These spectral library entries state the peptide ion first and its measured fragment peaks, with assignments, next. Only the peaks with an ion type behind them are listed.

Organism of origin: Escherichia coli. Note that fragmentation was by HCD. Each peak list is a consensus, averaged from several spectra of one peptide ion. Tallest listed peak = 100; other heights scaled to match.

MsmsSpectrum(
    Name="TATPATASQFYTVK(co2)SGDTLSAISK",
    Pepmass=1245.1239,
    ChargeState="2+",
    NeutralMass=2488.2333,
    peak_list=[(129.103,12,"y1-H2O"),(147.113,11,"y1"),(173.093,31,"b2"),(216.134,10,"y2-H2O"),(234.145,49,"y2"),(256.130,10,"b3-H2O"),(274.139,23,"b3"),(347.230,30,"y3"),(353.182,15,"b4-H2O"),(371.193,10,"b4"),(418.268,31,"y4"),(424.218,35,"b5-H2O"),(428.215,23,"internal PATAS"),(505.301,60,"y5"),(525.265,20,"b6-H2O"),(543.282,14,"b6"),(556.276,39,"internal PATASQ"),(596.303,29,"b7-H2O"),(614.315,15,"b7"),(618.383,19,"y6"),(683.341,19,"b8-H2O"),(719.432,42,"y7"),(811.391,17,"b9-H2O"),(891.479,43,"y9"),(958.465,12,"b10-H2O"),(976.476,16,"b10"),(978.514,100,"y10"),(979.530,42,"y10 isotope"),(980.517,13,"y10 2nd isotope"),(1121.536,14,"b11-H2O"),(1132.584,29,"y11-H2O"),(1332.703,14,"y13-H2O"),(1495.771,13,"y14-H2O"),(1496.745,14,"y14-NH3"),(1643.827,14,"y15-NH3")]
)
Confidence in the match: 99%